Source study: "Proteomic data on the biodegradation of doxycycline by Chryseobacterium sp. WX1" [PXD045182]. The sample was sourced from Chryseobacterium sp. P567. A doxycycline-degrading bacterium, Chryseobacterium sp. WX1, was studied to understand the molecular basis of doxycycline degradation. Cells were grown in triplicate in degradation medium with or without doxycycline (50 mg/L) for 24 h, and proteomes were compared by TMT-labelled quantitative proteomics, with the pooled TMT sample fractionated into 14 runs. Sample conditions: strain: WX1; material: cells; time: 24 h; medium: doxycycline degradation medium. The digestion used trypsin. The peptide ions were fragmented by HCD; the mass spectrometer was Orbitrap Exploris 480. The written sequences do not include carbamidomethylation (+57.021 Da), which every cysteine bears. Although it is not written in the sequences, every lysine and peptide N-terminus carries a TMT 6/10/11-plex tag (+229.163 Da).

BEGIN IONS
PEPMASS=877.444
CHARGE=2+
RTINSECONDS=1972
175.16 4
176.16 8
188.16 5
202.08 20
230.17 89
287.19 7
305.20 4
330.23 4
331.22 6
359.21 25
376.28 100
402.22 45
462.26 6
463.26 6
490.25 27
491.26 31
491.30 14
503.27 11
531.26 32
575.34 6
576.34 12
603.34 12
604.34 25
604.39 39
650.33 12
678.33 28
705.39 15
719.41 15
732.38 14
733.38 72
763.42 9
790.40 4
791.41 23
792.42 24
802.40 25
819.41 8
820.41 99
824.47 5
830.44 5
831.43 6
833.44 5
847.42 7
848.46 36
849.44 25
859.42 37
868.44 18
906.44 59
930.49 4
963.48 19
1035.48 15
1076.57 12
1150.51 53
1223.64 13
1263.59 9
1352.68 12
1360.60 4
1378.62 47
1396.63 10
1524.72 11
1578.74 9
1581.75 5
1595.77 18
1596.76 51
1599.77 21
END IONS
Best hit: GDEFLDEDLDK
Assignment confidence: 0.90
Next best: n/a
Modifications: only the fixed ones; Elemental formula: C71[13C]8H122N14[15N]2O28; Calculated monoisotopic mass: 1752.8824 Da; Bond coverage: 10 of 10; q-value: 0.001; Order taken from the database: none
Peak assignments:
* 230.17 = cleaved tag
* 287.19 = b1
* 376.28 = y1
* 402.22 = b2
* 491.30 = y2
* 503.27 = a3
* 531.26 = b3
* 604.39 = y3
* 650.33 = a4
* 678.33 = b4
* 719.41 = y4
* 763.42 = a5
* 791.41 = b5
* 792.42 = b5 isotope
* 830.44 = y5-H2O
* 831.43 = y5-NH3
* 848.46 = y5
* 868.44 = prec-H2O(2+)
* 906.44 = b6
* 963.48 = y6
* 1035.48 = b7
* 1076.57 = y7
* 1150.51 = b8
* 1223.64 = y8
* 1263.59 = b9
* 1352.68 = y9
* 1360.60 = b10-H2O
* 1378.62 = b10